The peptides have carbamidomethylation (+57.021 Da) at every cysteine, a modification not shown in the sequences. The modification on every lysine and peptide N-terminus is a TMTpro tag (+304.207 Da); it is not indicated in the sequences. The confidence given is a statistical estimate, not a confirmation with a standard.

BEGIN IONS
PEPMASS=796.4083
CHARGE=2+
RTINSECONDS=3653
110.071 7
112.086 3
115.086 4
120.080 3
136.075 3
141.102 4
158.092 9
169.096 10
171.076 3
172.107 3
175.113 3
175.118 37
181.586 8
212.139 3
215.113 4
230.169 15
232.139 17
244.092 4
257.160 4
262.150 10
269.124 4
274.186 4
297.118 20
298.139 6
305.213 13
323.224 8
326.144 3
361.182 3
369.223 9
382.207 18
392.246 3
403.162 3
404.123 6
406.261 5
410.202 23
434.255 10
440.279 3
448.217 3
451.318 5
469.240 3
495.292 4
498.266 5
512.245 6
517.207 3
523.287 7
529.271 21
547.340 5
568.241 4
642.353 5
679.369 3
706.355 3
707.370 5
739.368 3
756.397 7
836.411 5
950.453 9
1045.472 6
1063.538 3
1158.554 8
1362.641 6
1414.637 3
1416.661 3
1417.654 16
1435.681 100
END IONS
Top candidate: ELCENLPAEGR, probability 0.99
Modified residues: only the fixed ones
Chemical formula: C60[13C]7H111N17[15N]2O23S
Mass error: +1.5 ppm
Cleavages seen: 9 of 10
Source protein: Serine/threonine-protein phosphatase 2A 65 kDa regulatory subunit A beta isoform (Ppp2r1b, Q7TNP2)
Residues: 320-330
Protein's organism: Mus musculus
Order not fixed by the main ion series: P7-A8
Peak annotations:
imm(R-NH3) 112.086
y1-NH3 158.092
y1 175.118
y2-NH3 215.113
y2 232.139
PAE internal 298.139
intact tag 305.213
y3 361.182
LCE internal 403.162
CEN internal 404.123
a1 406.261
b1 434.255
y5-NH3 512.245
LCEN internal 517.207
y5 529.271
b2 547.340
y6 642.353
a3 679.369
b3 707.370
y7-NH3 739.368
y7 756.397
b4 836.411
b5 950.453
y9 1045.472
b6 1063.538
y10 1158.554

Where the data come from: Species sampled: Mus musculus. For digestion, trypsin was used. Acquisition was done on Orbitrap Fusion Lumos.